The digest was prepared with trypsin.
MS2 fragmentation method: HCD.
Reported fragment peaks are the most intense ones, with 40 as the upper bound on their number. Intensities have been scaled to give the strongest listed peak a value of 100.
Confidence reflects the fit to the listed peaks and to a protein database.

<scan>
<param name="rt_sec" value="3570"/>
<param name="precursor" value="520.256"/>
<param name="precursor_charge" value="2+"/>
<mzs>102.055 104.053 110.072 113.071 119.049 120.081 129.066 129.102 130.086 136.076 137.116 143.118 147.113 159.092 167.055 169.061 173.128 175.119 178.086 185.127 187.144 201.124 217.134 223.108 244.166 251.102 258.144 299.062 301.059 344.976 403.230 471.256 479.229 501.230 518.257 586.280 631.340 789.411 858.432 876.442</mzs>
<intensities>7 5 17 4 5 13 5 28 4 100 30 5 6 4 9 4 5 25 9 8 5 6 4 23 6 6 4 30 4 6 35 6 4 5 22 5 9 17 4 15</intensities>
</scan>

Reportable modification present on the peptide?
Yes; deamidation on N6.

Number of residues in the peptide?
9 residues.

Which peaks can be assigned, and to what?
175.119 y1 +R, 403.230 y3 +LD, 518.257 y4 +N[Deamidated], 631.340 y5 +L, 789.411 y7 +GT, 876.442 y8 +S, 251.102 b2 +YS, 501.230 y4-NH3, 858.432 y8-H2O, 223.108 a2, 136.076 imm Y

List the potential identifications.
YSGTLN[Deamidated]LDR, high

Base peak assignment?
The peak at m/z 136.076 comes from imm Y, that is, the immonium ion of tyrosine.

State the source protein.
Fatty acid synthase (FASN, P49327), residues 1996 to 2004.

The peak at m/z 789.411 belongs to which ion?
The signal at m/z 789.411 is annotated y7: the last 7 residues (GTLNLDR), charge 1+.